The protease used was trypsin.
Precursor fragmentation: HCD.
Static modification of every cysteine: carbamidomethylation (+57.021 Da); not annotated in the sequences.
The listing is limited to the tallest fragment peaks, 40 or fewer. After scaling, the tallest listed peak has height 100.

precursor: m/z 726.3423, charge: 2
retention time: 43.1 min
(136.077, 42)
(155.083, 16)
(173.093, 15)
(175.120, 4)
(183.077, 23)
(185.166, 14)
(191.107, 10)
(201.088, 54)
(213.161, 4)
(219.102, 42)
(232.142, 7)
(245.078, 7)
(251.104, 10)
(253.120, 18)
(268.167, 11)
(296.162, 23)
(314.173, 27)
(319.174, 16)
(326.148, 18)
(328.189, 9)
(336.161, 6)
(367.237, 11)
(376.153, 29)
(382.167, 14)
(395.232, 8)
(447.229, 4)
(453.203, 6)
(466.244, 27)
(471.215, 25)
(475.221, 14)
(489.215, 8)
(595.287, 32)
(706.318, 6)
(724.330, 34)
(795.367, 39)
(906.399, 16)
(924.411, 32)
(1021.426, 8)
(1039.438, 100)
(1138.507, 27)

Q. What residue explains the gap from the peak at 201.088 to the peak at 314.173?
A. The separation is 113.085, consistent with leucine or isoleucine (L/I) at residue mass 113.084.

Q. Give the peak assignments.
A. 175.120 y1, 232.142 y2, 319.174 y3, 466.244 y4, 595.287 y5, 724.330 y6, 795.367 y7, 924.411 y8, 1039.438 y9, 1138.507 y10, 201.088 b2, 314.173 b3, 706.318 y6-H2O, 906.399 y8-H2O, 1021.426 y9-H2O, 183.077 b2-H2O, 296.162 b3-H2O, 395.232 b4-H2O, 173.093 a2, 185.166 int LV-CO, 213.161 int LV, 245.078 int DQ(+0.98), 328.189 int LVD

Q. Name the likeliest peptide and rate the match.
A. EALVDQ(+0.98)AEEFSGR
P(correct): 99%

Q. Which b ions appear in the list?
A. b2 and b3.

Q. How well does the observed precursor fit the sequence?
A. The computed m/z is 726.3361; the error is therefore +8.6 ppm.